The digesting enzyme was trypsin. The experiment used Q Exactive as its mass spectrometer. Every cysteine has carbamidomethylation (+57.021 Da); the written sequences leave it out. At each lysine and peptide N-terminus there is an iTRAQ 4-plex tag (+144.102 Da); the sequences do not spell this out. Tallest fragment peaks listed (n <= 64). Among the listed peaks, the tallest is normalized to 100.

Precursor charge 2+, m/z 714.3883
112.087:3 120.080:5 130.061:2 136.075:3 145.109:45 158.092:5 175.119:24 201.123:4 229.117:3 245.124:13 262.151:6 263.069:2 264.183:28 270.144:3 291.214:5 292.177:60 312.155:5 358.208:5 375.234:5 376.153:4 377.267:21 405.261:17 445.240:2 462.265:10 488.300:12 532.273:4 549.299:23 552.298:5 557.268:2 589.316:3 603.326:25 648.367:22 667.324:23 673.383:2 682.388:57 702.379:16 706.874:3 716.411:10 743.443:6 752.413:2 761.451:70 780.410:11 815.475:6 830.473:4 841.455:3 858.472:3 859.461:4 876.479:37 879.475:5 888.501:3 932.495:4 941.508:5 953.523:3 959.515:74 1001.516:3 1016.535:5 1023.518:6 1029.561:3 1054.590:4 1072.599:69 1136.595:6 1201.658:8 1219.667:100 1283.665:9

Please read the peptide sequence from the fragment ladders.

The precursor, m/z 714.3883 with charge state 2+, has neutral mass 1426.762 Da.

y series from the C-terminal end, starting value H2O + H+ (19.018):
y1 175.119: +156.101 = R
y2 262.151: +87.032 = S
y3 375.234: +113.083 = L/I
y4 462.265: +87.031 = S
y5 549.299: +87.034 = S
y6 648.367: +99.068 = V
y7 761.451: +113.084 = L/I
y8 876.479: +115.028 = D
y9 1023.518: +147.039 = M(+15.99)
y10 1136.595: +113.077 = L/I
Interval from the last y ion to the full peptide (MH+): 291.17 = F with the terminal +144.10

b series, N-terminal residue first, counted from a proton (1.007):
b1 292.177: +291.170 = F with the terminal +144.10
b2 405.261: +113.084 = L/I
b3 552.298: +147.037 = M(+15.99)
b4 667.324: +115.026 = D
b5 780.410: +113.086 = L/I
b6 879.475: +99.065 = V

The sequence assigned to this spectrum is FIM[Oxidation]DLVSSLSR, and its computed mass is 1426.761 Da. These steps cannot tell L from I.

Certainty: almost certain
Fragment matches:
- immonium R-NH3, 112.087
- immonium F, 120.080
- cleaved tag, 145.109
- y1-NH3, 158.092
- y1, 175.119
- internal SL, 201.123
- internal DL, 229.117
- y2-NH3, 245.124
- y2, 262.151
- internal M[Oxidation]D, 263.069
- a1, 264.183
- b1, 292.177
- y3-NH3, 358.208
- y3, 375.234
- internal IM[Oxidation]D, 376.153
- a2, 377.267
- b2, 405.261
- y4-NH3, 445.240
- y4, 462.265
- b3-CH4SO, 488.300
- y5-NH3, 532.273
- y5, 549.299
- b3, 552.298
- b4-CH4SO, 603.326
- y6, 648.367
- b4, 667.324
- precursor-CH4SO^2, 682.388
- b5-CH4SO, 716.411
- y7-H2O, 743.443
- a5, 752.413
- y7, 761.451
- b5, 780.410
- b6-CH4SO, 815.475
- y8-H2O, 858.472
- y8, 876.479
- b6, 879.475
- y9-CH4SO, 959.515
- y9, 1023.518
- y10-CH4SO, 1072.599
- y10, 1136.595